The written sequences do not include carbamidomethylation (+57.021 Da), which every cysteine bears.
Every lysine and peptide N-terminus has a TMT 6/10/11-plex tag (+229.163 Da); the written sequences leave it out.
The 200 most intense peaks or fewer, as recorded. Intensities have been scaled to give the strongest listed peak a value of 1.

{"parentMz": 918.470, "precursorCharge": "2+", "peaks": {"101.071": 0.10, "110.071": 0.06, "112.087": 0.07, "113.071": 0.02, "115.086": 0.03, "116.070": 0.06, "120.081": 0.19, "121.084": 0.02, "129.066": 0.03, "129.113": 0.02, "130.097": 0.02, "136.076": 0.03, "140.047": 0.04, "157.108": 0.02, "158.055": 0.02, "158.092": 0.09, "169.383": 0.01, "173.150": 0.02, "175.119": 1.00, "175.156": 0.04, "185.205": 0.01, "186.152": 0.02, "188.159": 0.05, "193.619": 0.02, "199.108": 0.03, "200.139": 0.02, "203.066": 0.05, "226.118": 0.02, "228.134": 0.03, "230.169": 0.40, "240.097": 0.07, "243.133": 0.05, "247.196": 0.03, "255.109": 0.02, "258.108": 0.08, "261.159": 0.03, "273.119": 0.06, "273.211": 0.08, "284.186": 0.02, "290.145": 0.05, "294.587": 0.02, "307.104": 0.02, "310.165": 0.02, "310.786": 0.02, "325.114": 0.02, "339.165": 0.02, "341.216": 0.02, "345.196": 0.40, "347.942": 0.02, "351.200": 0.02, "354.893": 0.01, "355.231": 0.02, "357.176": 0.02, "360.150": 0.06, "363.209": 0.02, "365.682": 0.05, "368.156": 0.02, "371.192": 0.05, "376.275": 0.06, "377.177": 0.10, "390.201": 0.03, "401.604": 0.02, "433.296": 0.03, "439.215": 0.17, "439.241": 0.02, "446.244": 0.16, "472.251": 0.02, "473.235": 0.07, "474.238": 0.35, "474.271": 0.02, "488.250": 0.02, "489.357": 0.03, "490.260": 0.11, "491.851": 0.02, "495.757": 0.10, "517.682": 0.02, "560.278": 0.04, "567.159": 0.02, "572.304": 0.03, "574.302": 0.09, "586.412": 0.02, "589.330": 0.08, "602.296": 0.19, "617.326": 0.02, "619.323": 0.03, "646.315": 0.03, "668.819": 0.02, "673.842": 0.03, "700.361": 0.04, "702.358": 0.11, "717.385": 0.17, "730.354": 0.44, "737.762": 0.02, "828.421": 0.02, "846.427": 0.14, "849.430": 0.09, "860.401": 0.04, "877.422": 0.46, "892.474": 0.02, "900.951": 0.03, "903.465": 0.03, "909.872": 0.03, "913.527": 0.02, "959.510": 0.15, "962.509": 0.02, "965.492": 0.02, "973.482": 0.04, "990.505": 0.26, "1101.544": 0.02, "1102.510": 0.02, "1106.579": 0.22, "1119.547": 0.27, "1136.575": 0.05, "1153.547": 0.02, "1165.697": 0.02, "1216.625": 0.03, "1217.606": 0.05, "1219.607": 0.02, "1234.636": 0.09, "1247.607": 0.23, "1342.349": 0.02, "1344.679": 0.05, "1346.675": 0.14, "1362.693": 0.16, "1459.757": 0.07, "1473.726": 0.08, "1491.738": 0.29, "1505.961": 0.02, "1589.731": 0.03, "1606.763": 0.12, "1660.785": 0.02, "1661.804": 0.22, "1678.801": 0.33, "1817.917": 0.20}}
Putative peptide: DEQQFIEQVLSDR - confident, 99%
Formula: C76[13C]4H127N20[15N]O28
From protein: Macrophage mannose receptor 1-like (NEMVEDRAFT_v1g238062, A7RGE1)
Location: 345-357
Residues whose order the peaks leave open: none
Ions assigned: [(175.119, "y(1)"), (877.422, "b(5)"), (730.354, "b(4)"), (345.196, "b(1)"), (230.169, "tag ion"), (474.238, "b(2)"), (1491.738, "y(12)"), (1119.547, "b(7)"), (990.505, "b(6)"), (1247.607, "b(8)"), (1106.579, "y(9)"), (1661.804, "b(12)"), (120.081, "imm(F)"), (602.296, "b(3)"), (717.385, "y(6)"), (446.244, "a(2)"), (1362.693, "y(11)"), (959.510, "y(8)"), (846.427, "y(7)"), (1346.675, "b(9)"), (490.260, "y(4)"), (702.358, "a(4)"), (101.071, "imm(Q)"), (377.177, "y(3)"), (574.302, "a(3)"), (849.430, "a(5)"), (158.092, "y(1)-NH3"), (1234.636, "y(10)"), (258.108, "int. EQ"), (589.330, "y(5)"), (1473.726, "y(12)-H2O"), (1459.757, "b(10)"), (112.087, "imm(R-NH3)"), (240.097, "int. EQ-H2O"), (473.235, "y(4)-NH3"), (360.150, "y(3)-NH3"), (273.119, "y(2)-NH3"), (203.066, "int. SD"), (243.133, "int. IE"), (371.192, "int. IEQ"), (1344.679, "y(11)-H2O"), (1217.606, "y(10)-NH3"), (290.145, "y(2)"), (700.361, "y(6)-NH3"), (973.482, "b(6)-NH3"), (860.401, "b(5)-NH3"), (1216.625, "y(10)-H2O"), (390.201, "int. FIE"), (261.159, "int. FI"), (228.134, "int. QV"), (572.304, "y(5)-NH3"), (962.509, "a(6)"), (1219.607, "a(8)"), (357.176, "int. EQV"), (828.421, "y(7)-H2O"), (1101.544, "b(7)-H2O"), (341.216, "int. QVL"), (200.139, "int. QV-CO"), (157.108, "y(1)-H2O"), (121.084, "imm(F) isotope"), (472.251, "y(4)-H2O"), (339.165, "int. EQV-H2O"), (129.113, "imm(R)")]

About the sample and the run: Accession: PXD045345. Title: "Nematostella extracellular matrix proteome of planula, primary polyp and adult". Organism: Nematostella vectensis. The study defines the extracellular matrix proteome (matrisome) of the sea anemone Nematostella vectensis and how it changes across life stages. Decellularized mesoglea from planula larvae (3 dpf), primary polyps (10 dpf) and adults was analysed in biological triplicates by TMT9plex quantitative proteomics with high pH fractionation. Sample conditions: material: decellularized mesoglea (extracellular matrix). The peptides result from digestion with trypsin. Source instrument: Q Exactive.